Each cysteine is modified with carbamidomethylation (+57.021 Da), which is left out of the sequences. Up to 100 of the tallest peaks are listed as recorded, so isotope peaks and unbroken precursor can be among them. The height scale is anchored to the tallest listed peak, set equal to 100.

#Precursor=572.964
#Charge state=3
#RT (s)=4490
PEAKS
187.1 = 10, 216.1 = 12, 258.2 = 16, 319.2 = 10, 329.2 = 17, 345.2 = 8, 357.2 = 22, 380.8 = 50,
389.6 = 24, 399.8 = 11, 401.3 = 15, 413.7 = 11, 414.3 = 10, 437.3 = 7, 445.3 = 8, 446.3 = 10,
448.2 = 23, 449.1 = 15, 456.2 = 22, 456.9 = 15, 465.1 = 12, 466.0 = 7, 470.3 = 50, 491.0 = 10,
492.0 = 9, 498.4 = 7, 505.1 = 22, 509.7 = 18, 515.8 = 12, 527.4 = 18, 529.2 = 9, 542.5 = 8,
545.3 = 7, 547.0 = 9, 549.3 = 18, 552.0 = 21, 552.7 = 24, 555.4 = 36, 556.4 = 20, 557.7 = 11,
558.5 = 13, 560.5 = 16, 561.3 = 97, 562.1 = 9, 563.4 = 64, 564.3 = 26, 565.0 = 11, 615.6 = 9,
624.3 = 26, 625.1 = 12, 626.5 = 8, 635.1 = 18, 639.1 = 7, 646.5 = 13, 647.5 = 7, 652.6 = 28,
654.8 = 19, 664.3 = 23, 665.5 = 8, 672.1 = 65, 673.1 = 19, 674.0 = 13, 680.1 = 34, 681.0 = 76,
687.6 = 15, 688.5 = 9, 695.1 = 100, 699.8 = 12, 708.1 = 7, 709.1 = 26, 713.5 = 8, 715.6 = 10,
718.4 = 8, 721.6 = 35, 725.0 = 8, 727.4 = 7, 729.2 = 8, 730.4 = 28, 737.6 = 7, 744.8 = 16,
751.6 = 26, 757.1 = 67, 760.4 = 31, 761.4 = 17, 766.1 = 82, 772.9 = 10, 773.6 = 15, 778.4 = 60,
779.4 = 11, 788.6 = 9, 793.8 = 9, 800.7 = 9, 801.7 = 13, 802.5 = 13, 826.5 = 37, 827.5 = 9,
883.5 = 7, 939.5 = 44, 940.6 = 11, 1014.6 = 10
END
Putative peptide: GEAVLKDLINTDEGSR
Match probability: 0.99
Modifications: none | Chemical formula: C71H121N21O28 | Matched intensity: 36% | Backbone bonds with an ion: 12 of 15 | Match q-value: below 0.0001 | Source protein: Aminopeptidase PepS (pepS, A0A0H3K9D2) | Location: 303-318 | Order taken from the database: G1-E2, G14-R16
Fragment annotation: [(187.1, "b(2)"), (258.2, "b(3)"), (319.2, "y(3)"), (329.2, "a(4)"), (357.2, "b(4)"), (437.3, "y(8)-H2O++"), (446.3, "y(8)++"), (448.2, "y(4)"), (470.3, "b(5) or b(9)++"), (527.4, "b(10)++"), (545.3, "y(5)-H2O"), (560.5, "y(10)++"), (563.4, "y(5)"), (564.3, "y(5) 13C"), (624.3, "y(11)++"), (664.3, "y(6)"), (681.0, "y(12)++"), (699.8, "b(13)++"), (713.5, "b(7)"), (730.4, "y(13)++"), (760.4, "y(7)-H2O"), (766.1, "y(14)++"), (778.4, "y(7)"), (779.4, "y(7) 13C"), (826.5, "b(8)"), (827.5, "b(8) 13C"), (939.5, "b(9)"), (940.6, "b(9) 13C")]

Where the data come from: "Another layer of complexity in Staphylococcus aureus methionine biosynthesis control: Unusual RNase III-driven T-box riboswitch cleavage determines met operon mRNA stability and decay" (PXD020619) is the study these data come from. Sampled organism(s): Staphylococcus aureus subsp. aureus str. Newman. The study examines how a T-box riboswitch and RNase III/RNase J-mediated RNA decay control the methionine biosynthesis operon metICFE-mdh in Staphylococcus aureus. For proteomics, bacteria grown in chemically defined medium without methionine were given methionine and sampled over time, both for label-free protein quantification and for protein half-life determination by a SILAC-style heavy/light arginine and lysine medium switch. Recorded for this sample: strain: Newman; material: cells; medium: chemically defined medium without methionine; treatment: methionine addition after methionine deprivation; dose: 10 mM methionine; time: 240 min after methionine addition; method: Orbitrap Elite, label-free. The peptides result from digestion with trypsin. The fragmentation method was CID. Low-resolution MS/MS; allow 0.5 m/z on fragment masses.